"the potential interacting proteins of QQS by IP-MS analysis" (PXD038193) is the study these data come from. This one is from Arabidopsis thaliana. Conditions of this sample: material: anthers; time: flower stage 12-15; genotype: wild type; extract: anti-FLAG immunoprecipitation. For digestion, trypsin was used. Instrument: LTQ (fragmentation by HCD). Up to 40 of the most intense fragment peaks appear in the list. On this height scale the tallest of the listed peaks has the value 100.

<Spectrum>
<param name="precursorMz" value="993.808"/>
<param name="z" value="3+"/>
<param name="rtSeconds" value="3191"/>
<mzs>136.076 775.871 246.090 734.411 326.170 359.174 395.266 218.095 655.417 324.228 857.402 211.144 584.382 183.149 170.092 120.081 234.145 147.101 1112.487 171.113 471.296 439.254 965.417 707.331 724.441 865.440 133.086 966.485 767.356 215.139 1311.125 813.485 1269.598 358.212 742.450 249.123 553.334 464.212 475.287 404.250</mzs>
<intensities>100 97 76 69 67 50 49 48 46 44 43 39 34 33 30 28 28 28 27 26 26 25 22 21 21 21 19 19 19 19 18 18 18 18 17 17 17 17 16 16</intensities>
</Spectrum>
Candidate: NMITGTSQADC[+57.0215]AVLIIDSTTGGFEAGISK and a sodium ion in place of a proton (+21.982 Da), position not fixed by the fragments [tentative, 40%]
Measured neutral mass: 2978.402 Da
Fragment ions: b2 = 246.090 | b3 = 359.174 | a2 = 218.095 | immonium F = 120.081 | y2 = 234.145 | y9 = 865.440 | y10 = 966.485 | y26++ = 1311.125 | y13 = 1269.598 | y5 = 475.287 | y4 = 404.250